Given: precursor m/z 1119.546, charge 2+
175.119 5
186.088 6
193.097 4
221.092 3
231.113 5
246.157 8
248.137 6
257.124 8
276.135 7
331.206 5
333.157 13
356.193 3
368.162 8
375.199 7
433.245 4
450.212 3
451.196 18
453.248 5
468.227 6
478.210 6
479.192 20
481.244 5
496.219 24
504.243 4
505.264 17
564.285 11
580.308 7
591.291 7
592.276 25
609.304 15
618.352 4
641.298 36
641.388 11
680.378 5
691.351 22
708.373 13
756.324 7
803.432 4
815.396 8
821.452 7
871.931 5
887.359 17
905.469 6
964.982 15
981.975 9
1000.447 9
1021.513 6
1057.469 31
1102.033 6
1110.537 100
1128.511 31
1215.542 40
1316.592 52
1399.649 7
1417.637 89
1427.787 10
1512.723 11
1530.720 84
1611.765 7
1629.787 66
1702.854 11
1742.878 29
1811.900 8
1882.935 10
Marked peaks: 175.119 y1 | 246.157 y2 | 375.199 y3 | 504.243 y4 | 641.298 y5 | 756.324 y6 | 887.359 y7 | 1000.447 y8 | 1057.469 y9 | 1128.511 y10 | 1215.542 y11 | 1316.592 y12 | 1417.637 y13 | 1530.720 y14 | 1629.787 y15 | 815.396 y15²⁺ | 1742.878 y16 | 871.931 y16²⁺ | 981.975 y18²⁺ | 276.135 b2 | 333.157 b3 | 496.219 b4 | 609.304 b5 | 708.373 b6 | 821.452 b7 | 1512.723 y14-H2O | 1611.765 y15-H2O | 478.210 b4-H2O | 479.192 b4-NH3 | 591.291 b5-H2O | 592.276 b5-NH3 | 691.351 b6-NH3 | 803.432 b7-H2O | 905.469 b8-NH3 | 248.137 a2 | 468.227 a4 | 680.378 a6 | 1110.537 precursor-H2O²⁺ | 193.097 GY-CO internal | 221.092 GY internal | 368.162 FGY internal | 433.245 GYIV internal | 481.244 FGYI internal
Rank 1: QFGYIVLTTSAGIMDHEEAR
Confidence: almost certain, 99%
PTMs: none
Calculated mass: 2237.0787 Da
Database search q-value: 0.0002
Precursor neutral mass: 2237.077 Da
Order not fixed by the main ion series: Q1-F2

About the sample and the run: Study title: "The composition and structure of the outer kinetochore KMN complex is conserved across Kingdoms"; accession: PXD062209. Sample from Arabidopsis thaliana. Peptides were produced with trypsin as the protease. Run on Q Exactive.